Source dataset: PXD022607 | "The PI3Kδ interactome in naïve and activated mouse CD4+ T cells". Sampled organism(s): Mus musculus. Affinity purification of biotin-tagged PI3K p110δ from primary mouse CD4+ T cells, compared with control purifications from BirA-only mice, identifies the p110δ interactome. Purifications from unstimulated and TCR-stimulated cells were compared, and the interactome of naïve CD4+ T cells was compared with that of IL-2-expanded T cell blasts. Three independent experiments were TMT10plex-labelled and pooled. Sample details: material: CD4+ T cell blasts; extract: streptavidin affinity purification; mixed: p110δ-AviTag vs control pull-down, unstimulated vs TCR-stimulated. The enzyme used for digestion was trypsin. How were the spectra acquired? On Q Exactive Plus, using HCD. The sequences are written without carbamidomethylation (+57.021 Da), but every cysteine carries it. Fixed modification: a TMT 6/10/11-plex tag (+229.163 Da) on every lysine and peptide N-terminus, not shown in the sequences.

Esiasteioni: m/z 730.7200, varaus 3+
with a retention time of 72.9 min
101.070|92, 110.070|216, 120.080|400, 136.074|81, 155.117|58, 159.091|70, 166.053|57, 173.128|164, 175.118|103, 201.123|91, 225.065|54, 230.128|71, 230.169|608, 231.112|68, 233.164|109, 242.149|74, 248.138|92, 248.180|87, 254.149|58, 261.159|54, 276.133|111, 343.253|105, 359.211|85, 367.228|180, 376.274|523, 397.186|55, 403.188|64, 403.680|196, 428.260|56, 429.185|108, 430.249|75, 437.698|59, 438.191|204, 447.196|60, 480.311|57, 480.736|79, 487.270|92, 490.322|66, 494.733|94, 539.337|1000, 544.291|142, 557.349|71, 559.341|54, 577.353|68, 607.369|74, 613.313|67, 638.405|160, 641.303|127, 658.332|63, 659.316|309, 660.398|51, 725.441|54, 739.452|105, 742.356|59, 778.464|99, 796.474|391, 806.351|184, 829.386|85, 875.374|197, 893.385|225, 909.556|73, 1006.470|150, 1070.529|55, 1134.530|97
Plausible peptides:
1. EAGGN(deam)M(ox)SIQFLGTVYK, probability 99%
Formula: C92[13C]8H158N20[15N]2O30S
Theoretical neutral mass: 2189.1444 Da
Matched intensity: 69%
Cleavages seen: 15 of 15
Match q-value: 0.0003
Protein's organism: Mus musculus
Precursor neutral mass: 2189.138 Da
Residues the ladder does not order: none
Peak assignments: 376.274: y1 | 539.337: y2 | 638.405: y3 | 739.452: y4 | 796.474: y5 | 909.556: y6 | 359.211: b1 | 430.249: b2 | 487.270: b3 | 544.291: b4 | 659.316: b5 | 806.351: b6 | 893.385: b7 | 1006.470: b8 | 1134.530: b9 | 778.464: y5-H2O | 641.303: b5-H2O | 742.356: b6-CH4SO | 829.386: b7-CH4SO | 875.374: b7-H2O | 1070.529: b9-CH4SO | 173.128: internal SI-CO | 201.123: internal SI | 233.164: internal FL-CO | 242.149: internal IQ | 248.138: internal QF-CO | 261.159: internal FL | 276.133: internal QF | 101.070: Q immonium | 120.080: F immonium | 136.074: Y immonium | 230.169: whole tag